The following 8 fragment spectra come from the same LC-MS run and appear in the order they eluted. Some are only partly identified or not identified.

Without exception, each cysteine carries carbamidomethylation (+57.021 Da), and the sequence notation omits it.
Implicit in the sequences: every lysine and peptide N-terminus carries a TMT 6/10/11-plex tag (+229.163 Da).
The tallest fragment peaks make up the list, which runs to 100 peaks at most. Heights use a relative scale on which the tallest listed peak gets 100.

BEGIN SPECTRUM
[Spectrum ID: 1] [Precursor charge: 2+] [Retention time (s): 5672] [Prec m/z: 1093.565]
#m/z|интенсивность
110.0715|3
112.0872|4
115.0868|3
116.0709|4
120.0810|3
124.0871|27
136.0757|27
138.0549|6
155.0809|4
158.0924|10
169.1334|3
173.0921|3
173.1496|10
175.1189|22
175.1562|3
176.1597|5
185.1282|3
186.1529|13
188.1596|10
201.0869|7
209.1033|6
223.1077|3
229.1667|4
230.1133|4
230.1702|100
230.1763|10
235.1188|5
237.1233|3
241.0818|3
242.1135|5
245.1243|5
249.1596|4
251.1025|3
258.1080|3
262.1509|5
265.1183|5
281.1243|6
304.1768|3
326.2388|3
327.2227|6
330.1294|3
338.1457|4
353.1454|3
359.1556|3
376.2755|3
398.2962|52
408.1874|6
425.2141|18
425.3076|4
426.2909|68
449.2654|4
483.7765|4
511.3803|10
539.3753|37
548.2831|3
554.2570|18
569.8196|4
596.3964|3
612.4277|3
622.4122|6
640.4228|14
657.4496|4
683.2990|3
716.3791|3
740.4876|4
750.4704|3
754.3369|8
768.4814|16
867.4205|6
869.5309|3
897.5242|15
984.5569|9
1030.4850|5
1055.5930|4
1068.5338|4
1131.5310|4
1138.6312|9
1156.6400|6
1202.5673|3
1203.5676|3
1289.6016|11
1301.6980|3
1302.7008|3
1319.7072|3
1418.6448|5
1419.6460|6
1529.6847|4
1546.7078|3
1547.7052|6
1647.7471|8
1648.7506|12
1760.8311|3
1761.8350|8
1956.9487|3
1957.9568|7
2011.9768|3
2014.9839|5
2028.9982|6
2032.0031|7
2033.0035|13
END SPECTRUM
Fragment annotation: y1 +R 175.12; y2 +S 262.15; y3 +Y 425.21; y4 +E 554.26; y5 +E 683.30; y6 +A 754.34; y7 +I 867.42; y8 +Y 1030.49; y9 +T 1131.53; y10 +A 1202.57; y11 +S 1289.60; y12 +E 1418.64; y13 +Q 1546.71; y14 +T 1647.75; y15 +L 1760.83; b1 +P 327.22; b2 +V 426.29; b3 +L 539.38; b4 +T 640.42; b5 +Q 768.48; b6 +E 897.52; b7 +S 984.56; b8 +A 1055.59; b9 +T 1156.64; b10 +Y 1319.71; y1-NH3 158.09; y2-NH3 245.12; y3-NH3 408.19; y13-NH3 1529.68; b4-H2O 622.41; b5-H2O 750.47; b9-H2O 1138.63; b10-H2O 1301.70; a2 398.30; a3 511.38; a4 612.43; a5 740.49; a6 869.53; internal AT-H2O 155.08; internal AT 173.09; internal IA 185.13; internal AE 201.09; internal YS-CO 223.11; internal TQ 230.11; internal TY-CO 237.12; internal YS 251.10; internal QE 258.11; internal TY 265.12; internal AEE 330.13; internal TQE 359.16; Imm-R-NH3 112.09; Imm-Y 136.08; cleaved tag 230.17; y10 13C 1203.57; b10-H2O 13C 1302.70; y12 13C 1419.65; y14 13C 1648.75
Rank 1: PVLTQESATYIAEEYSR (confidence 0.99)
Organism: Homo sapiens
Stretches of unproven order: none

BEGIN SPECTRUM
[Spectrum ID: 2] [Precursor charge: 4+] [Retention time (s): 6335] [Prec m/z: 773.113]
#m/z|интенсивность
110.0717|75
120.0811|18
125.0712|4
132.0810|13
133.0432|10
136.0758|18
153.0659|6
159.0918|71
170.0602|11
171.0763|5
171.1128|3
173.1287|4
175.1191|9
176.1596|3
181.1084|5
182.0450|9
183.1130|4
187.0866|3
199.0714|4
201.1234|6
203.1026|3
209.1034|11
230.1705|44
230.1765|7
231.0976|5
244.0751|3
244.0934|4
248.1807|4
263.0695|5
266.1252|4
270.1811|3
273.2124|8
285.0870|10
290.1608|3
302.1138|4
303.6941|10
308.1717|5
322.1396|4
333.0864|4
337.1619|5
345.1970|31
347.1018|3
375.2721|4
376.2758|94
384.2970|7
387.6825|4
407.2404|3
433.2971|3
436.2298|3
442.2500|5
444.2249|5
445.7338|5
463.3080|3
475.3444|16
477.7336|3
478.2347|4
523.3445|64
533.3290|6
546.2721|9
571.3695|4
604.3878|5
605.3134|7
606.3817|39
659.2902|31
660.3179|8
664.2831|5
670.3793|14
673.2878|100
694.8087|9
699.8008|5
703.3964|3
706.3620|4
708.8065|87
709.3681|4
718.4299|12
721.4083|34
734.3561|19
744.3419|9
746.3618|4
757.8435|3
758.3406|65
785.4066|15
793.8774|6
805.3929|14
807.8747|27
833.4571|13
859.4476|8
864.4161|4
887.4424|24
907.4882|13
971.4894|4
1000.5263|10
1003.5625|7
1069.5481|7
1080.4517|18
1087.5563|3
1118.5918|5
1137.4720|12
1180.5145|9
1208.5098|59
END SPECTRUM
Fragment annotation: y1 +K 376.28; y2 +F 523.34; y3 +M[Oxidation] 670.38; y4 +D 785.41; y5 +W 971.49; b1 +D 345.20; b2 +P 442.25; b3 +Y 605.31; b4 +E 734.36; b5 +A 805.39; b7 +CD 1080.45; b8 +G 1137.47; b9 +A 1208.51; b10 2+ +H 673.29; b11 2+ +A 708.81; b12 2+ +V 758.34; b13 2+ +V 807.87; b14 2+ +I 864.42; y3-CH4SO 606.38; y4-CH4SO 721.41; y5-CH4SO 907.49; y5-NH3 2+ 477.73; b10-H2O 2+ 664.28; b11-H2O 2+ 699.80; a4 706.36; a9 1180.51; internal AV 171.11; internal AH-CO 181.11; internal TE-CO 203.10; internal AH 209.10; internal TE 231.10; internal DGA 244.09; internal DM[Oxidation] 263.07; internal GAH 266.13; internal AVV 270.18; internal WD 302.11; internal HAV 308.17; internal CDG 333.09; internal GAHA 337.16; internal ACD 347.10; internal HAVV 407.24; Imm-H 110.07; Imm-F 120.08; Imm-C(cam) 133.04; Imm-Y 136.08; Imm-W 159.09; cleaved tag 230.17; y5-NH3 2+ 13C 478.23
Rank 1: DPYEACDGAHAVVICTEWDM[Oxidation]FK selected as M+1 (confidence 0.99)
Organism: Homo sapiens
Stretches of unproven order: C6-D7, C15-E17

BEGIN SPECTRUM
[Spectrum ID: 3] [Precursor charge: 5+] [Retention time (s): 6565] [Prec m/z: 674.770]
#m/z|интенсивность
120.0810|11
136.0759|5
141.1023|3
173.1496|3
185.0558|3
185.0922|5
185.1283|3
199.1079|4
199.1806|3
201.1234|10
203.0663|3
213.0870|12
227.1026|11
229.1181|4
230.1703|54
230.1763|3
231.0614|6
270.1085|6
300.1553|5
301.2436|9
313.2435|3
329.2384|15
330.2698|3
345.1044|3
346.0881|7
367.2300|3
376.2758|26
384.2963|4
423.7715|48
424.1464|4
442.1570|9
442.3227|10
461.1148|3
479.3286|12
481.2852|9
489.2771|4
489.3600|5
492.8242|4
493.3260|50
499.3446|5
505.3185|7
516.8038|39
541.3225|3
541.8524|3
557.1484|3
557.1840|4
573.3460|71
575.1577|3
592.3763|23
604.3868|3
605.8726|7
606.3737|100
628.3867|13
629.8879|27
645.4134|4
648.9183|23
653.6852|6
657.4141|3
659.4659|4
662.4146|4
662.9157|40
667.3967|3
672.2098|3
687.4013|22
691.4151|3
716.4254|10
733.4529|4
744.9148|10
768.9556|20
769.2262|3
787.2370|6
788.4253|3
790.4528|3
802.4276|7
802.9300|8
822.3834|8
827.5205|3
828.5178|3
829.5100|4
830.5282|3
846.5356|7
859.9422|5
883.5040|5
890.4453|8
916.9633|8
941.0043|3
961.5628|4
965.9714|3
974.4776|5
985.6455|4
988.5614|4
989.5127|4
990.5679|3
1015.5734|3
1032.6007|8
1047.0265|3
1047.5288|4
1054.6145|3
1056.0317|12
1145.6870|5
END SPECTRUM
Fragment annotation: y1 +K 376.28; y4 +SNR 733.45; y4 2+ 367.23; y5 +I 846.54; y5 2+ 423.77; y6 +D 961.56; y6 2+ 481.29; y7 +A 1032.60; y7 2+ 516.80; y8 +I 1145.69; y8 2+ 573.35; y9 2+ +I 629.89; y10 2+ +D 687.40; y11 2+ +D 744.91; y12 2+ +D 802.43; y13 2+ +D 859.94; y15 2+ +GG 916.96; y16 2+ +D 974.48; b1 +V 329.24; b2 +L 442.32; b3 +G 499.34; b4 +E 628.39; b5 +K 985.65; b5 2+ 493.33; b6 2+ +P 541.85; b7 2+ +E 606.37; b8 2+ +L 662.92; b10 2+ +PD 768.96; b14 2+ 941.00; b16 2+ +DD 1056.03; y4-NH3 716.43; y5-H2O 828.52; y5-NH3 829.51; y7-NH3 1015.57; y16-NH3 2+ 965.97; b15-H2O 2+ 989.51; b16-H2O 2+ 1047.03; a1 301.24; internal PD-CO 185.09; internal IA 185.13; internal PE-CO 199.11; internal IS 201.12; internal DD-CO 203.07; internal PD 213.09; internal PE 227.10; internal DI 229.12; internal DD 231.06; internal PDG 270.11; internal LGE 300.16; internal DGGD 345.10; internal DDD 346.09; internal PDGGD 442.16; internal DDDD 461.11; internal PDGGDD 557.18; internal LGEK 657.41; cleaved tag 230.17; y12 2+ 13C 802.93; b16-H2O 2+ 13C 1047.53
Rank 1: VLGEKPELPDGGDDDDIIADISNRK selected as M+1 (confidence 0.99)
Organism: Homo sapiens
Stretches of unproven order: S22-R24

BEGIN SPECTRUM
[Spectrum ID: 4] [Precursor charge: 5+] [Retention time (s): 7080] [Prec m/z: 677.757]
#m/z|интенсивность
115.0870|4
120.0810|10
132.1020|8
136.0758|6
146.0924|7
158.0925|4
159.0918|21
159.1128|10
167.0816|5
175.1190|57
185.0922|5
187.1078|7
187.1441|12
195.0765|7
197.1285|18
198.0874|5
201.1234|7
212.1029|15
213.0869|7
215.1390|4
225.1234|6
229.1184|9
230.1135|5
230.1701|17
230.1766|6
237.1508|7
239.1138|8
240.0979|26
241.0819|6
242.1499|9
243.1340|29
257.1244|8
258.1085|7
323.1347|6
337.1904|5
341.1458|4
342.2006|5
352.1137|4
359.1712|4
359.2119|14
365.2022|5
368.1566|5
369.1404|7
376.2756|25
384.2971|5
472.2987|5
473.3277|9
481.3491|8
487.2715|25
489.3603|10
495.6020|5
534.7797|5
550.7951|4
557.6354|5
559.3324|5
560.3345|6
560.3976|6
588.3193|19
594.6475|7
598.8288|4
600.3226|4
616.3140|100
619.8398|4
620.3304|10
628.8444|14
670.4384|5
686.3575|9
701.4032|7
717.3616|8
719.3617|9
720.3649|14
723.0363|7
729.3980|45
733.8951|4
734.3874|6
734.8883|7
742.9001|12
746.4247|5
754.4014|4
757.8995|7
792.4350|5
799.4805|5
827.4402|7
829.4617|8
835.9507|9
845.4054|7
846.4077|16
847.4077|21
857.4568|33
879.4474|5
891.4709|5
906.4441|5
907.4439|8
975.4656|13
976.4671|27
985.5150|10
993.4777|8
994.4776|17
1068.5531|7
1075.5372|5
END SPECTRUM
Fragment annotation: y1 +R 175.12; y4 2+ +AAR 237.15; y6 2+ +AE 337.19; y11 2+ 628.84; y12 2+ +D 686.36; y13 2+ +L 742.90; y13 3+ 495.60; y14 2+ +V 792.44; y15 2+ +S 835.95; y15 3+ 557.64; y16 3+ +Q 600.32; b1 +E 359.21; b2 +Q 487.27; b3 +E 616.31; b4 +L 729.40; b5 +Q 857.46; b6 +Q 985.52; y1-NH3 158.09; y11-H2O 2+ 619.84; y11-NH3 2+ 620.33; y13-H2O 2+ 733.90; y13-NH3 2+ 734.39; y15-NH3 2+ 827.44; y16-NH3 2+ 891.47; b7-H2O 1068.55; a3 588.32; a4 701.40; a5 829.46; internal GEA-H2O 240.10; internal GEA 258.11; cleaved tag 230.17; y13-NH3 2+ 13C 734.89
Rank 1: EQELQQTLQQEQSVLDQLRGEAEAARR selected as M+2 (confidence 0.98)
Organism: Homo sapiens
Stretches of unproven order: T7-E11, Q17-E21, A22-E23, A24-R26

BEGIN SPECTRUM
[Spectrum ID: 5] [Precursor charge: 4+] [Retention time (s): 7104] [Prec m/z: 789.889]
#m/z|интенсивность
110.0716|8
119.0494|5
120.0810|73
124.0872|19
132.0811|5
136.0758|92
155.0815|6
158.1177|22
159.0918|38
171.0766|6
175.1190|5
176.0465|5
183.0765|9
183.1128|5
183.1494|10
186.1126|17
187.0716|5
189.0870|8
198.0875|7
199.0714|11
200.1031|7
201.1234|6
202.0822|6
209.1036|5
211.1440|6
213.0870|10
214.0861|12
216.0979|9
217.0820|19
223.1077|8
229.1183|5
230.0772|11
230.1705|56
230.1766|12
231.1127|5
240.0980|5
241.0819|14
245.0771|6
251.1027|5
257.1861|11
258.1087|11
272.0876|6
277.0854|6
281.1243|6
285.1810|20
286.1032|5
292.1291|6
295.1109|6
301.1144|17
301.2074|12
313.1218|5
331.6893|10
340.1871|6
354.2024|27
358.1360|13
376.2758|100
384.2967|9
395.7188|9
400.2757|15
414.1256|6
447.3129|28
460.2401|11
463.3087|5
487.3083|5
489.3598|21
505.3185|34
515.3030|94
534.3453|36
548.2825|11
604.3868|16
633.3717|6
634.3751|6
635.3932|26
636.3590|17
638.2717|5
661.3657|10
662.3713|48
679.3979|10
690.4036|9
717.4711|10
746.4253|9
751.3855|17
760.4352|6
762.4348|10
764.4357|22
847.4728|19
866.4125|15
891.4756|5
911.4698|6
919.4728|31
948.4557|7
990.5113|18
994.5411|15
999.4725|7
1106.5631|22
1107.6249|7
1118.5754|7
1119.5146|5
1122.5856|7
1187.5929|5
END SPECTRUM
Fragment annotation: y1 +K 376.28; y2 +A 447.31; y3 +S 534.35; y4 +T 635.39; y5 +E 764.44; y6 +M[Oxidation] 911.47; b1 +A 301.21; b2 +V 400.28; b3 +D 515.30; b4 +F 662.37; b6 +QE 919.47; b7 +A 990.51; b8 +Q 1118.58; y5-H2O 746.43; y6-CH4SO 847.47; y7-CH4SO 994.54; y8-CH4SO 1107.62; b9-H2O 1187.59; a3 487.31; a4 634.38; a6 891.48; internal TS-H2O 171.08; internal SL-H2O 183.11; internal AD 187.07; internal TS 189.09; internal QS-H2O 198.09; internal AQ 200.10; internal SL 201.12; internal NS 202.08; internal QS 216.10; internal SY-CO 223.11; internal DN 230.08; internal QE-H2O 240.10; internal SY 251.10; internal QE 258.11; internal M[Oxidation]E 277.09; internal FM[Oxidation] 295.11; Imm-F 120.08; Imm-Y 136.08; cleaved tag 230.17
Rank 1: AVDFQEAQSYADDNSLLFM[Oxidation]ETSAK selected as M+2 (confidence 0.95)
Organism: Homo sapiens
Stretches of unproven order: Q5-E6, S9-F18

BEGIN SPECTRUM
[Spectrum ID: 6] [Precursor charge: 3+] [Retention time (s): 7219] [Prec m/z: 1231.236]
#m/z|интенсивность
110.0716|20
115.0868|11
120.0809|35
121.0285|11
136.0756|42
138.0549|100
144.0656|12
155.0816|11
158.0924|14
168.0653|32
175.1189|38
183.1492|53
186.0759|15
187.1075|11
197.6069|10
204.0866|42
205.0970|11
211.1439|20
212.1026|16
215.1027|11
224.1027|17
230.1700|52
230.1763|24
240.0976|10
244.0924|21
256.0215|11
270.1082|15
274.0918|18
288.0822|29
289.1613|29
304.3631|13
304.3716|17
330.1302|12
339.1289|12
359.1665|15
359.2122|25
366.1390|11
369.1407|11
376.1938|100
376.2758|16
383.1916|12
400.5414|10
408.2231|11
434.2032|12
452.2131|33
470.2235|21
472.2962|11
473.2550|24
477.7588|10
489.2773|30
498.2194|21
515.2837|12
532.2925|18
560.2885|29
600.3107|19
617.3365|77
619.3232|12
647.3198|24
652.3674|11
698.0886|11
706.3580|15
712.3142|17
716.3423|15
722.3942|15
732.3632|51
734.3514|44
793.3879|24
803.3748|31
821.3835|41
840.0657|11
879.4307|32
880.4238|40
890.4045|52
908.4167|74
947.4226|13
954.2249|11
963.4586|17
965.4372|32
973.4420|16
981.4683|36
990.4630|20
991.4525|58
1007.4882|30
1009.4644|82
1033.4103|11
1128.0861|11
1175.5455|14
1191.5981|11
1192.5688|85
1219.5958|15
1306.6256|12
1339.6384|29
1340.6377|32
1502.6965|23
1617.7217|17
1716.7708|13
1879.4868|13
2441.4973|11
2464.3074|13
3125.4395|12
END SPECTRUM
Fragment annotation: y1 +R 175.12; y2 +N 289.16; y3 +S 376.19; y4 +I 489.28; y5 +Q 617.34; y6 +D 732.36; y7 +F 879.43; y8 +Q 1007.49; y10 +GQ 1192.57; y11 +F 1339.64; y12 +Y 1502.70; y13 +D 1617.72; b1 +E 359.21; b2 +N 473.26; b3 +S 560.29; b4 +S 647.32; b5 +S 734.35; b6 +S 821.38; b7 +S 908.42; b8 +T 1009.46; b10 +PL 1219.60; b11 +S 1306.63; y1-NH3 158.09; y3-NH3 359.17; y5-NH3 600.31; y8-NH3 990.46; y10-NH3 1175.55; b5-H2O 716.34; b6-H2O 803.37; b7-H2O 890.40; b8-H2O 991.45; a3 532.29; a4 619.32; a5 706.36; a6 793.39; a7 880.42; a8 981.47; a10 1191.60; internal GP 155.08; internal PL-CO 183.15; internal DV-CO 187.11; internal FG 205.10; internal PL 211.14; internal DV 215.10; internal DQ 244.09; internal N[Deamidated]GP 270.11; internal DVD 330.13; internal N[Deamidated]GPL 383.19; internal PLSN[Deamidated]G 470.22; Imm-F 120.08; Imm-Y 136.08; cleaved tag 230.17; y11 13C 1340.64
Rank 1: ENSSSSSTPLSN[Deamidated]GPLNGDVDYFGQQFDQISNR selected as M+1 (confidence 0.55); or ENSSSSSTPLSNGPLN[Deamidated]GDVDYFGQQFDQISNR selected as M+1 (confidence 0.35)
Organism: Homo sapiens

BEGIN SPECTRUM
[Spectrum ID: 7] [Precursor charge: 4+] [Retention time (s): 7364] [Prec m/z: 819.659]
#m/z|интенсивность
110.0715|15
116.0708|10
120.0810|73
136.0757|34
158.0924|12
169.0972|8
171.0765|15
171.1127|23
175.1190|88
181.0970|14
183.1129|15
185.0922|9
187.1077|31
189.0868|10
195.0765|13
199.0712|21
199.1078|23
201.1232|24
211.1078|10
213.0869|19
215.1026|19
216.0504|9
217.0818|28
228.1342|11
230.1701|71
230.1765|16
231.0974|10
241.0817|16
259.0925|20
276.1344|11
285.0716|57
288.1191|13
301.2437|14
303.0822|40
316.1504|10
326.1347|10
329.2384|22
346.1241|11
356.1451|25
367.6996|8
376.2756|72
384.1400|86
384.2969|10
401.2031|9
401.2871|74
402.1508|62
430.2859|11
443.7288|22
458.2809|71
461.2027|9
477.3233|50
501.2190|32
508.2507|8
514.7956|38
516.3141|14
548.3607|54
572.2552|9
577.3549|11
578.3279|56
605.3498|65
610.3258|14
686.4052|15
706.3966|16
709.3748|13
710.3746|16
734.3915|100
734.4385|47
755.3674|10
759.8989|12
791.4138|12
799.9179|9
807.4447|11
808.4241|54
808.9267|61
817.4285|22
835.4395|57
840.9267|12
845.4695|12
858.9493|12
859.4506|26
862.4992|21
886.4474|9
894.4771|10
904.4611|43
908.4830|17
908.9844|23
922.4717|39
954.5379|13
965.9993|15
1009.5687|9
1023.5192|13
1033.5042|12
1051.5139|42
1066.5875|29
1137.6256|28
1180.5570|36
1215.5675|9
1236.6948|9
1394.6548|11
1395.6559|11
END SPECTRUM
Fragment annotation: y1 +R 175.12; y3 +LL 401.29; y4 +D 516.31; y10 2+ 610.33; b1 +V 329.24; b2 +E 458.28; b3 +F 605.35; b4 +E 734.39; b5 +T 835.44; b6 +S 922.47; b7 +E 1051.51; b8 +E 1180.56; b10 +VD 1394.65; y1-NH3 158.09; y8-NH3 954.54; y10-CH4SO 2+ 578.33; b5-H2O 817.43; b6-H2O 904.46; b7-H2O 1033.50; a1 301.24; a2 430.29; a3 577.35; a4 706.40; a5 807.44; a6 894.48; a7 1023.52; internal DVT 316.15; internal SEE 346.12; internal PTFD 461.20; Imm-F 120.08; cleaved tag 230.17; b10 13C 1395.66
Rank 1: VEFETSEEVDVTPTFDTM[Oxidation]GLREDLLR selected as M+2 (confidence 0.99)
Organism: Homo sapiens
Stretches of unproven order: V9-D10, V11-D16, T17-E22

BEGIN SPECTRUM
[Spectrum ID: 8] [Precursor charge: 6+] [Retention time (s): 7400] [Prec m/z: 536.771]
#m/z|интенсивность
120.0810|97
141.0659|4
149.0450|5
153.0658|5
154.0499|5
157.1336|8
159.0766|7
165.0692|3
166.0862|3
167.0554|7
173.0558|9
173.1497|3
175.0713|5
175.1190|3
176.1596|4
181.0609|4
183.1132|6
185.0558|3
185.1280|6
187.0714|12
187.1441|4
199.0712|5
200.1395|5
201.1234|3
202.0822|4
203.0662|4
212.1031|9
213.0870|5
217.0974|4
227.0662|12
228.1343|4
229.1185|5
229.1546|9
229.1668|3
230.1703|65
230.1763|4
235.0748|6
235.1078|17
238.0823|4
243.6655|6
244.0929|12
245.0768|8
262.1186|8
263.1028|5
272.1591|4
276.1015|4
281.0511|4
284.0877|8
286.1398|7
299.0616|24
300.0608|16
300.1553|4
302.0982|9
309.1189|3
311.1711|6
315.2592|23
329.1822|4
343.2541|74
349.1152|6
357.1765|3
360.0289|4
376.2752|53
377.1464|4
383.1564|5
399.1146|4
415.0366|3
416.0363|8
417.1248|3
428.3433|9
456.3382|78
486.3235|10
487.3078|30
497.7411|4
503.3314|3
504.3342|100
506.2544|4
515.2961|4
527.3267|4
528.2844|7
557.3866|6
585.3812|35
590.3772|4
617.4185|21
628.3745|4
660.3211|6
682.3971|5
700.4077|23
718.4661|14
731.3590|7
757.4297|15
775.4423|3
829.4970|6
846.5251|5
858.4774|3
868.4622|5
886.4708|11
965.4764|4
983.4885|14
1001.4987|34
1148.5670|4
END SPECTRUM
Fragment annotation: y1 +K 376.28; y2 +Q 504.33; y3 +I 617.42; y4 +T 718.47; y5 +Q 846.53; b1 +L 343.25; b2 +L 456.34; b3 +E 585.38; b4 +D 700.41; b5 +G 757.43; b6 +E 886.47; b7 +D 1001.50; b8 +F 1148.57; y2-H2O 486.32; y2-NH3 487.31; y5-NH3 829.50; b4-H2O 682.40; b6-H2O 868.46; b7-H2O 983.49; a1 315.26; a2 428.34; a3 557.39; a6 858.48; internal AL-CO 157.13; internal GE-CO 159.08; internal DG 173.06; internal SS 175.07; internal DS-H2O 185.06; internal AL 185.13; internal GE 187.07; internal NL-CO 200.14; internal LD-CO 201.12; internal SN 202.08; internal DS 203.07; internal ED-H2O 227.07; internal NL 228.13; internal LD 229.12; internal SM[Oxidation] 235.07; internal DF-CO 235.11; internal GDA 244.09; internal ED 245.08; internal FN 262.12; internal DF 263.10; internal M[Oxidation]Q 276.10; internal EDG-H2O 284.09; internal LGD 286.14; internal DAL 300.16; internal EDG 302.10; internal NSM[Oxidation] 349.12; internal LGDA 357.18; internal DFN 377.15; internal DGED 417.12; Imm-F 120.08; cleaved tag 230.17
Rank 1: LLEDGEDFNLGDALDSSNSM[Oxidation]QTIQK selected as M+1 (confidence 0.98)
Organism: Homo sapiens
Stretches of unproven order: N9-M20

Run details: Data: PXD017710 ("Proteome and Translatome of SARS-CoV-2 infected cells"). Sample: Homo sapiens. Sample details: run type: fraction series; material: cells; fraction: 3. The protease used was trypsin. Fragmentation by HCD; spectra measured on Q Exactive HF.